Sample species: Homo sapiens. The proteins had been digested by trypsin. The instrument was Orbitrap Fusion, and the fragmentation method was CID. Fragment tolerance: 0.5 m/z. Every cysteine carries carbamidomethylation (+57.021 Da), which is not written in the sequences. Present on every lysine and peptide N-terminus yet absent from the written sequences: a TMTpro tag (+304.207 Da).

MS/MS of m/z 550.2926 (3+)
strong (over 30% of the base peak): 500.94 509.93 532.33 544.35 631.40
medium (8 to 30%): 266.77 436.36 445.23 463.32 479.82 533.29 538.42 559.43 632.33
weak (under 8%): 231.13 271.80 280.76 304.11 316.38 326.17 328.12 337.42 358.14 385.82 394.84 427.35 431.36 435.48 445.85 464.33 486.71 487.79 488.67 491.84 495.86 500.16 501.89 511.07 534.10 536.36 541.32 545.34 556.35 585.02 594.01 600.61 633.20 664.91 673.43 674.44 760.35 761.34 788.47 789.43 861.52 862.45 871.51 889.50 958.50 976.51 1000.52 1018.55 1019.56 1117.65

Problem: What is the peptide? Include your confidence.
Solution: GTPLDTEVPMER (confident, 99%)

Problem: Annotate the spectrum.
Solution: [(266.77, "y4^2"), (316.38, "y5^2"), (431.36, "y7^2"), (436.36, "b6-H2O^2"), (445.23, "b6^2 or b2-H2O"), (463.32, "b2"), (464.33, "b2 iso1"), (479.82, "y8-H2O^2"), (488.67, "y8^2"), (500.94, "b7-H2O^2"), (509.93, "b7^2"), (532.33, "y4 or a3"), (544.35, "prec-H2O^3"), (559.43, "b8^2"), (631.40, "y5"), (632.33, "y5 iso1"), (673.43, "b4"), (674.44, "b4 iso1"), (760.35, "y6"), (761.34, "y6 iso1"), (788.47, "b5"), (789.43, "b5 iso1"), (861.52, "y7"), (862.45, "y7 iso1"), (889.50, "b6"), (1018.55, "b7"), (1019.56, "b7 iso1"), (1117.65, "b8")]

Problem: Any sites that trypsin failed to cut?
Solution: There are none.

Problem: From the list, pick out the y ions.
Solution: y4, y5, y6, y7 and y8.

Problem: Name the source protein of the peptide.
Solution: Pyruvate carboxylase, mitochondrial (PC, P11498), residues 819 to 830.